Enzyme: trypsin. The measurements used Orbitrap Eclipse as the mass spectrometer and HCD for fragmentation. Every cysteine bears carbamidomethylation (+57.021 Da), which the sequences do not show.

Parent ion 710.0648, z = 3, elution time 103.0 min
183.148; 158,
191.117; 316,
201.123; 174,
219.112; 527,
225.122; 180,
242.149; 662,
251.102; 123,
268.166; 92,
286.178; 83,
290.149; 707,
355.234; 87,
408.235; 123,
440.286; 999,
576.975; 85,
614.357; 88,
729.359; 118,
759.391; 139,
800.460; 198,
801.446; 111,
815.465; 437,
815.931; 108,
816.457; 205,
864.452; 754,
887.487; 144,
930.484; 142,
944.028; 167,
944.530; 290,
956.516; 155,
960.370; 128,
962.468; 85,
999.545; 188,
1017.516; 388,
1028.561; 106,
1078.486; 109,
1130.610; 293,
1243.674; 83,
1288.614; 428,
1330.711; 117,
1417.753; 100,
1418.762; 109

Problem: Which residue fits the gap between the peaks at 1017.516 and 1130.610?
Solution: Gap 113.094: leucine or isoleucine (L/I), residue mass 113.084.

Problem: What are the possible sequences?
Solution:
* IQIATLASSILSDPESNIKK - 0.99

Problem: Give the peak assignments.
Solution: b2-NH3 225.122; b2 242.149; y5-H2O^2 286.178; b3 355.234; y7^2 408.235; y15^2 801.446; y7 815.465; y17^2 887.487; y8 930.484; y18^2 944.028; y18^2 M+1 944.530; y19-NH3^2 999.545; y9 1017.516; y10 1130.610; y11 1243.674; y12 1330.711; y13 1417.753; y13 M+1 1418.762

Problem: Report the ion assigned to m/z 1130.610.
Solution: That's y10 at m/z 1130.610, in other words the last 10 residues (LSDPESNIKK), charge 1+.

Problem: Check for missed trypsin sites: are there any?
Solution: The sequence shows 1: after K19.